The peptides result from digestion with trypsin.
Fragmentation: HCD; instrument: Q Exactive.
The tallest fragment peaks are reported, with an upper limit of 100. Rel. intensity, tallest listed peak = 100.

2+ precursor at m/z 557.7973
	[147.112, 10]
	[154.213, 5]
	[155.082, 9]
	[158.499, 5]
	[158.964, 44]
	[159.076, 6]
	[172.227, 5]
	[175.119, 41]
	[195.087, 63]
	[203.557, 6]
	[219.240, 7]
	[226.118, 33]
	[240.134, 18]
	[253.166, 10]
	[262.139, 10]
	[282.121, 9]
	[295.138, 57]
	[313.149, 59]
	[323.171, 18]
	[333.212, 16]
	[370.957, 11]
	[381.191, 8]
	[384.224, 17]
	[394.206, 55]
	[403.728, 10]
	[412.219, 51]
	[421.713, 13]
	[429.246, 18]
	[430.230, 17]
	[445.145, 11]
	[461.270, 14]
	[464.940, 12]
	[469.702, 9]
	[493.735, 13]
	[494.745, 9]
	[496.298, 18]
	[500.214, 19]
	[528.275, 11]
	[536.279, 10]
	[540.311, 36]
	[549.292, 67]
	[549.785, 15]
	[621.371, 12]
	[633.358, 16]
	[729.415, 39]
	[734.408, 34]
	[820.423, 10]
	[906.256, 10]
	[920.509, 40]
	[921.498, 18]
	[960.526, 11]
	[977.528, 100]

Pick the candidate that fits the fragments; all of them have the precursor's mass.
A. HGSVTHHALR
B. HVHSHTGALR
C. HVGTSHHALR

A = HGSVTHHALR.

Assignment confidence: 99%
Interpreted peaks: 175.119 y1+, 496.298 y4+, 633.358 y5+, 734.408 y6+, 920.509 y8+, 977.528 y9+, 195.087 b2+, 282.121 b3+, 381.191 b4+, 549.292 precursor-NH3++